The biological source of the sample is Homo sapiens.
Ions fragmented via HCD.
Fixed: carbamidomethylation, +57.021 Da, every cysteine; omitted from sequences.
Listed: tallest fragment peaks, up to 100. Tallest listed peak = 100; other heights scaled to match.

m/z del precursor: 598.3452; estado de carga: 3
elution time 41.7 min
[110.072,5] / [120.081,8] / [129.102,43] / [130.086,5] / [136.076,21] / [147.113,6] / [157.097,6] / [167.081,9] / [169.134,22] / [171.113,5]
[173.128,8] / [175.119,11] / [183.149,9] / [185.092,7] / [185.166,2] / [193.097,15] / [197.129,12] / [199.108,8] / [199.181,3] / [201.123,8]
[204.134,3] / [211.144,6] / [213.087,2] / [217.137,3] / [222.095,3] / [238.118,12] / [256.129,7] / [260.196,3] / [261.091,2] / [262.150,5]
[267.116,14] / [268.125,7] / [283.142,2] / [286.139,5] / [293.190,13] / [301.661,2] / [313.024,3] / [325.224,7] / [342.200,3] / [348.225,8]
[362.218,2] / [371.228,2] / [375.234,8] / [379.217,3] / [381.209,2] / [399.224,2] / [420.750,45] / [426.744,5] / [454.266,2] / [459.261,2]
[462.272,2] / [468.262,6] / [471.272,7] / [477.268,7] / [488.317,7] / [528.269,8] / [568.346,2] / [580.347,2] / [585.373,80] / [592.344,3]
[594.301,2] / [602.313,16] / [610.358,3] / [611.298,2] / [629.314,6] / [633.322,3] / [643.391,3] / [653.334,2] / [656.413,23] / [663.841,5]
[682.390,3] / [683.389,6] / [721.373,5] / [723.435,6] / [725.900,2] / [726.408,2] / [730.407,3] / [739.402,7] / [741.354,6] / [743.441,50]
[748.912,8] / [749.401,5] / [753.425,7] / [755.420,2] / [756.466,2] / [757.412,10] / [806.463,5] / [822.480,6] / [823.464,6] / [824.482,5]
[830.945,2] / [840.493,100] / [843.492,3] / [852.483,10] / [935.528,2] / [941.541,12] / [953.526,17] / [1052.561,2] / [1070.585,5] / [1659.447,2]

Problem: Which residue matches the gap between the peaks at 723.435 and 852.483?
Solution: Difference 129.048, in line with glutamate (E) (residue mass 129.043).

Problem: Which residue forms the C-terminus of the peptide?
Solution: It is arginine (R).

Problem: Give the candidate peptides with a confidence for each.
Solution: PVKPTSLETPSAPLLSR 99%

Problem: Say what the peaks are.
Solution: y1 (175.119) | y2 (262.150) | y3 (375.234) | y4 (488.317) | y5 (585.373) | y5^2+ (293.190) | y6 (656.413) | y7 (743.441) | y8 (840.493) | y8^2+ (420.750) | y9 (941.541) | y9^2+ (471.272) | y10 (1070.585) | y11^2+ (592.344) | b2 (197.129) | b3 (325.224) | b6 (610.358) | b7 (723.435) | b7^2+ (362.218) | b8 (852.483) | b8^2+ (426.744) | b9 (953.526) | b9^2+ (477.268) | y5-17 (568.346) | y7-17 (726.408) | y8-18 (822.480) | y8-17 (823.464) | y9-18^2+ (462.272) | y10-18 (1052.561) | y14-18^2+ (725.900) | b9-18 (935.528) | b9-18^2+ (468.262) | a2 (169.134) | a8 (824.482) | int PS-28 (157.097) | int PS-18 (167.081) | int PT-28 (171.113) | int SL-28 (173.128) | int PL-28 (183.149) | int PS (185.092) | int PT (199.108) | int SL (201.123) | int PL (211.144) | int PSA-18 (238.118) | int PSA (256.129) | int PTS (286.139) | int PTSL (399.224) | int PTSLE (528.269) | int PTSLET (629.314)

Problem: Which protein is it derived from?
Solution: Patatin-like phospholipase domain-containing protein 6 (PNPLA6, Q8IY17), residues 401 to 417.